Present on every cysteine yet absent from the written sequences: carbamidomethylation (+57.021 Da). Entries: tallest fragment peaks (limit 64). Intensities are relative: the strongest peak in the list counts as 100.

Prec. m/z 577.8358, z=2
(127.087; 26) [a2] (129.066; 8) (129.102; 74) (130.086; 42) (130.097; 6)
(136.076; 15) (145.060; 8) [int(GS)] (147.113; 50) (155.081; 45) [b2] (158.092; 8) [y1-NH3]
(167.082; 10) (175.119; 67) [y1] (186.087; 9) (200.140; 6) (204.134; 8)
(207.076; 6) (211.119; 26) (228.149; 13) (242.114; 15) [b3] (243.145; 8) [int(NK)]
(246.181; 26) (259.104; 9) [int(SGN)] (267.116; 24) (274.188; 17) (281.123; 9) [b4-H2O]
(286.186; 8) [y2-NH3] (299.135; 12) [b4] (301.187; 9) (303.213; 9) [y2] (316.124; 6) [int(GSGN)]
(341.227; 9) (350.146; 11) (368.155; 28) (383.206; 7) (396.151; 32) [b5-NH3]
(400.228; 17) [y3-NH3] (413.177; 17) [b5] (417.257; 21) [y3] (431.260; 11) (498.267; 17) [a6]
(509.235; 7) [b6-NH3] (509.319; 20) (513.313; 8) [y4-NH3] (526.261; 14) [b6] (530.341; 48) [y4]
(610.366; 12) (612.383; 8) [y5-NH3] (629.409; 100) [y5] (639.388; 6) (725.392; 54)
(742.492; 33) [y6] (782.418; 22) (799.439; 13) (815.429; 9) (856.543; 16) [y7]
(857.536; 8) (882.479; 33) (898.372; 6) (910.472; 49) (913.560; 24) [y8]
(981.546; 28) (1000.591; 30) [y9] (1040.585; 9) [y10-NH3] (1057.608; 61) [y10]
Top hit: PGSGNIVINKR - firm
Modifications: none
Mass error: +0.3 ppm
Bonds covered: 10 of 10
From protein: Small ribosomal subunit protein uS9 (rpsI, B4EXM0)
Position in protein: 23-33
Organism: Proteus mirabilis
Order not fixed by the main ion series: none

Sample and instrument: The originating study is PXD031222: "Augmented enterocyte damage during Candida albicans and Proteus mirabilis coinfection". Species in the dataset: Candida albicans and Proteus mirabilis HI4320. Sample details: strain: HI4320; medium: KBM cell culture medium; treatment: none (unconditioned medium); time: 5 h. Digested with trypsin. Instrument used: Q Exactive HF.